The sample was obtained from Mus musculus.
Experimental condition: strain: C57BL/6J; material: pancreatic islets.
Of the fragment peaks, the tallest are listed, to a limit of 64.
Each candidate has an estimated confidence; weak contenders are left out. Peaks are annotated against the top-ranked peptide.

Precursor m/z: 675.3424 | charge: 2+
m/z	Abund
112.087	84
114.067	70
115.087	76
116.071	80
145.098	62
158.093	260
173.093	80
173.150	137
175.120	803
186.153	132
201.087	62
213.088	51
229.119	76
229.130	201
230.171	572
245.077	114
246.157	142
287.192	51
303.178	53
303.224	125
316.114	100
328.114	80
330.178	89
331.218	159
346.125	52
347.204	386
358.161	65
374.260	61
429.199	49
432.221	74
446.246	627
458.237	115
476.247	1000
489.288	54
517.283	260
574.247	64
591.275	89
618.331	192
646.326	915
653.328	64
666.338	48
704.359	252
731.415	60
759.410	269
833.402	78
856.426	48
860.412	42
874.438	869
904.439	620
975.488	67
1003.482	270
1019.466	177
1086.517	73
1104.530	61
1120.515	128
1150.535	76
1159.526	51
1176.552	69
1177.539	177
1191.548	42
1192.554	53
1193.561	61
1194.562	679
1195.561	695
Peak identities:
112.09 immonium R-NH3
145.10 int TA-CO
158.09 y1-NH3
173.09 int TA
175.12 y1
201.09 int AE
229.12 int LN[+0.9840]
229.13 y2-NH3
230.17 intact tag
245.08 int N[+0.9840]E
246.16 y2
303.22 a1
316.11 int DAE
328.11 int N[+0.9840]ET-H2O
330.18 y3-NH3
331.22 b1
346.13 int N[+0.9840]ET
347.20 y3
358.16 int ELN[+0.9840]
429.20 int DAEL
446.25 b2
458.24 y4-H2O
476.25 y4
489.29 a3
517.28 b3
574.25 y5-NH3
591.28 y5
618.33 a4
646.33 b4
666.34 p-H2O 2+
704.36 y6
731.42 a5
759.41 b5
833.40 y7
856.43 b6-H2O
874.44 b6
904.44 y8
975.49 a7
1003.48 b7
1019.47 y9
1086.52 b8-H2O
1104.53 b8
Plausible peptides:
* [+229.1629]-TDAELN[+0.9840]ETAR: 0.99
PTMs: a TMT 6/10/11-plex tag on the N-terminus and deamidation on N6
Formula: C52[13C]4H93N14[15N]O23
Monoisotopic mass: 1348.6673 Da
Matched intensity: 77%
Protein: Trans-Golgi network integral membrane protein 1 (Tgoln1, Q62313)
Location: 105-114
Organism: Mus musculus